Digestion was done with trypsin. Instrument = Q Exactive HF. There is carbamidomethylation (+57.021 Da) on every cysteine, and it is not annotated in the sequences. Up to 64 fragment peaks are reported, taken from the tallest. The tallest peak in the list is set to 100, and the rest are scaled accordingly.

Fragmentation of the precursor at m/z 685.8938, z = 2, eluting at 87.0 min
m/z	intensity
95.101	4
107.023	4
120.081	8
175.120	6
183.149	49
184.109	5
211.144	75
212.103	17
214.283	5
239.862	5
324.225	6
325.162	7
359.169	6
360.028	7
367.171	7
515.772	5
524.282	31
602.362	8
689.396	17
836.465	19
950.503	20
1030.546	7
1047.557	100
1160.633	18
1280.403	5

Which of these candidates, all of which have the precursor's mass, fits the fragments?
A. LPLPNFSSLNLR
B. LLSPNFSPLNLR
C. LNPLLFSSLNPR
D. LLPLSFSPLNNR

A. b and y ion matches: 10 for A, 1 for B, 1 for C and 4 for D.

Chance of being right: 0.99
Fragment assignments:
mz,ion
1047.56,y9
211.14,b2
183.15,a2
524.28,y9++
950.50,y8
836.47,y7
1160.63,y10
689.40,y6
212.10,internal PN
602.36,y5
120.08,imm(F)
1030.55,y9-NH3
175.12,y1
324.23,b3
359.17,internal PNF
515.77,y9-NH3++
184.11,internal PN-CO